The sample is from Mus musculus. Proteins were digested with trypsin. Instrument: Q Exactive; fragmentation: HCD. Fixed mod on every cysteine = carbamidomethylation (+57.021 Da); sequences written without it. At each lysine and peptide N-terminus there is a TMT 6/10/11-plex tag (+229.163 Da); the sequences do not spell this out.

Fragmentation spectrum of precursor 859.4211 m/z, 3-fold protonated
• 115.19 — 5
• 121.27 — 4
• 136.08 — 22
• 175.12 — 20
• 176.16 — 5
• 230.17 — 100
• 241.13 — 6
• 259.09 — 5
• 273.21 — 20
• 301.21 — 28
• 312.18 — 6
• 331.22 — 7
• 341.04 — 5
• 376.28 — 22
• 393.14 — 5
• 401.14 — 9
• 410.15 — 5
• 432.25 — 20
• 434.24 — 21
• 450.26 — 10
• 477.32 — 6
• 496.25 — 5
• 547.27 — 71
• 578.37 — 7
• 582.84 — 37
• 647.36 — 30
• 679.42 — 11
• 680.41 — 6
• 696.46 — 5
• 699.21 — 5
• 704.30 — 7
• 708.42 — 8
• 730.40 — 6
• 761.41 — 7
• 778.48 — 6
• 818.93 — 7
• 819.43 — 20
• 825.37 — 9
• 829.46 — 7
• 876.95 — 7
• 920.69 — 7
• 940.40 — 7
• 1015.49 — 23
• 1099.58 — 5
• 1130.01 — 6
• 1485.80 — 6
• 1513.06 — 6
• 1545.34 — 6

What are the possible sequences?
AMN[Deamidated]YDDEVDETREVTTTK 0.99

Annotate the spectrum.
136.08 [imm. Y], 230.17 [intact tag], 273.21 [a1], 301.21 [b1], 376.28 [y1], 432.25 [b2], 477.32 [y2], 547.27 [b3], 578.37 [y3], 582.84 [y8(2+)], 647.36 [y9(2+)], 679.42 [y4], 778.48 [y5], 818.93 [y12(2+)], 825.37 [b5], 940.40 [b6], 1015.49 [y15(2+)], 1130.01 [y17-NH3(2+)]

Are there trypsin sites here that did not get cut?
The count is 1, after R12.

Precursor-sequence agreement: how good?
Computed m/z 859.4195, giving +1.9 ppm error.

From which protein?
Titin (Ttn, A2ASS6), residues 33010 to 33027.